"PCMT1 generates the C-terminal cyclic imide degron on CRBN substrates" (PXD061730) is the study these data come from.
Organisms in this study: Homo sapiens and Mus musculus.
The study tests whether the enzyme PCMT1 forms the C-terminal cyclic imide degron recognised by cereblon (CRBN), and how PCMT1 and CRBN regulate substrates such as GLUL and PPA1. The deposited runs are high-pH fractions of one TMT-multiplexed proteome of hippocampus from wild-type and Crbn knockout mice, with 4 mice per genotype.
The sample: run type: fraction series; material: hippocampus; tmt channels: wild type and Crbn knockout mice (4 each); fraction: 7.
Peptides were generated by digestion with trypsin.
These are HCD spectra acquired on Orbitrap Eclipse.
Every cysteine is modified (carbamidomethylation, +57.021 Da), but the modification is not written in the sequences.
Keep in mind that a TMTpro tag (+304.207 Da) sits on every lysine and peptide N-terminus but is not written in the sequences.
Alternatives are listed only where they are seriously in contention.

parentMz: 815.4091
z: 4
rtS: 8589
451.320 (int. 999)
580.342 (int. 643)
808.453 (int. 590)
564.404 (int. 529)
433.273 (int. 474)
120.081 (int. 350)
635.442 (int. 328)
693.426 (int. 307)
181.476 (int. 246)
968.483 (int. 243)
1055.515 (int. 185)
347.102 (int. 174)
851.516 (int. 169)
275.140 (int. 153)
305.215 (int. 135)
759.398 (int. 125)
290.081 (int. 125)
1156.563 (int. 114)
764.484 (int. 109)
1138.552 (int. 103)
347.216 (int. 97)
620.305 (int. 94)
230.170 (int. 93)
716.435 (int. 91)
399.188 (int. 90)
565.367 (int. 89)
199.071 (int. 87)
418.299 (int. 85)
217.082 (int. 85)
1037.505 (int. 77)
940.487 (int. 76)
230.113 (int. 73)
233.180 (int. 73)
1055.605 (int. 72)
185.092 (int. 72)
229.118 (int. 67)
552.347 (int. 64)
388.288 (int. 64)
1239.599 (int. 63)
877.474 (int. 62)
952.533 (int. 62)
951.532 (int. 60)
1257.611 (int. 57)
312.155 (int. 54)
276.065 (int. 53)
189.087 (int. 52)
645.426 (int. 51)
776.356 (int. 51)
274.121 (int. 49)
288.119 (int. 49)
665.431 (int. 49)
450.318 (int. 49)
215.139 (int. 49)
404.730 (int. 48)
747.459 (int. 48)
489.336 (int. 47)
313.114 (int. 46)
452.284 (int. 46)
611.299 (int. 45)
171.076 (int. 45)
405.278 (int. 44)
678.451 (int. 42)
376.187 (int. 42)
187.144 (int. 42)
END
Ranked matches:
1. QFLDCSTTQSDLTLCEGFSEALK [99%]
Modified residues: only the fixed ones | Molecular formula: C128[13C]14H226N30[15N]4O48S2 | Calculated mass: 3257.6081 Da | Share of listed intensity explained: 77% | Bonds covered: 14 of 22 | Protein: Coiled-coil-helix-coiled-coil-helix domain containing 10 (Chchd10, Q7TNL9) | Location: 104-126 | Taxon: Mus musculus | Measured neutral mass: 3257.607 Da
Ion assignments: 451.320 y1, 580.342 b2, 808.453 b4, 564.404 y2, 433.273 b1, 120.081 Imm-F, 635.442 y3, 693.426 b3, 968.483 b5, 1055.515 b6, 347.102 CEG internal, 851.516 y5, 305.215 intact tag, 290.081 CE internal, 1156.563 b7, 764.484 y4, 1138.552 b7-18, 199.071 SE-18 internal, 217.082 SE internal, 1037.505 b6-18, 940.487 a5, 230.113 TQ internal, 1055.605 y7, 229.118 LD internal, 552.347 a2, 1239.599 b8-18, 1257.611 b8, 276.065 DC internal, 189.087 ST internal, 274.121 LC internal, 288.119 SEA internal, 665.431 a3, 215.139 LT internal, 747.459 y4-17, 171.076 ST-18 internal, 405.278 a1, 376.187 FLD internal, 187.144 LT-28 internal